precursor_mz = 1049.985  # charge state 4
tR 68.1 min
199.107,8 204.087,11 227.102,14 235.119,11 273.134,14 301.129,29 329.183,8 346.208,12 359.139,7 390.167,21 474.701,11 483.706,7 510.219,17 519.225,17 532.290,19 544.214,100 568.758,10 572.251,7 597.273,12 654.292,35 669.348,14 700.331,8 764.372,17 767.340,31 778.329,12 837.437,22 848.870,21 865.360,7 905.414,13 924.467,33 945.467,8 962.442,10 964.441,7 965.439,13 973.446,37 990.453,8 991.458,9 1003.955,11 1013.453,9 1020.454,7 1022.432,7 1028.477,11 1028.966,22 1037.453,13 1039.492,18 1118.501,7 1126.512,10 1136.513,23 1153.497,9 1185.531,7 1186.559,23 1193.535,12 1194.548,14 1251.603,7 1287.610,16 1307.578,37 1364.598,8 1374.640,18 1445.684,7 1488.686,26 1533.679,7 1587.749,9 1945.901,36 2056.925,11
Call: HYQDPHSTAVGNPEYLNTVQPTC(cam)VNSTFDSPAHWAQK (99%)
Mods: carbamidomethylation on C23
Elemental formula: C184H266N52O60S
Calculated monoisotopic mass: 4195.9083 Da
Cleavages seen: 25 of 36
Protein match: Epidermal growth factor receptor (EGFR, P00533)
Residues whose order the peaks leave open: H1-Y2, Q3-D4, P5-H6, P13-E14, T18-Q20, P21-C23, P31-A32, A35-K37
Peak assignments: 346.208 = y_3, 532.290 = y_4, 669.348 = y_5, 837.437 = y_7, 924.467 = y_8, 1039.492 = y_9, 1186.559 = y_10, 1287.610 = y_11, 1374.640 = y_12, 1488.686 = y_13, 1587.749 = y_14, 1945.901 = y_17, 973.446 = y_17²⁺, 1194.548 = y_21²⁺, 1445.684 = y_25²⁺, 301.129 = b_2, 544.214 = b_4, 778.329 = b_6, 865.360 = b_7, 483.706 = b_8²⁺, 1037.453 = b_9, 519.225 = b_9²⁺, 1136.513 = b_10, 568.758 = b_10²⁺, 1193.535 = b_11, 597.273 = b_11²⁺, 1307.578 = b_12, 654.292 = b_12²⁺, 1533.679 = b_14, 767.340 = b_14²⁺, 848.870 = b_15²⁺, 905.414 = b_16²⁺, 962.442 = b_17²⁺, 1126.512 = b_20²⁺, 329.183 = y_3-NH3, 964.441 = y_17-H2O²⁺, 2056.925 = y_18-NH3, 1028.477 = y_18-H2O²⁺, 1028.966 = y_18-NH3²⁺, 474.701 = b_8-H2O²⁺, 510.219 = b_9-H2O²⁺, 1118.501 = b_10-H2O, 1003.955 = b_18-H2O²⁺, 273.134 = a_2, 199.107 = int. PT, 227.102 = int. PE, 235.119 = int. PH, 359.139 = int. PTC(cam), 390.167 = int. PEY, 572.251 = int. PTC(cam)VN

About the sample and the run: Sampled organism(s): Homo sapiens. Affinity purification–mass spectrometry of EGFR was used to profile the phosphorylation, ubiquitination and interactome of wild-type and endocytosis-defective EGFR variants. Cells expressing each variant were left untreated or stimulated with EGF (at 37 °C or 4 °C) or the stress agent anisomycin, in triplicate, with parental cells as an immunoprecipitation background control. Recorded for this sample: material: cells; genotype: wild type EGFR; extract: EGFR immunoprecipitate; method: AP-MS, Q Exactive. Fragmented using HCD.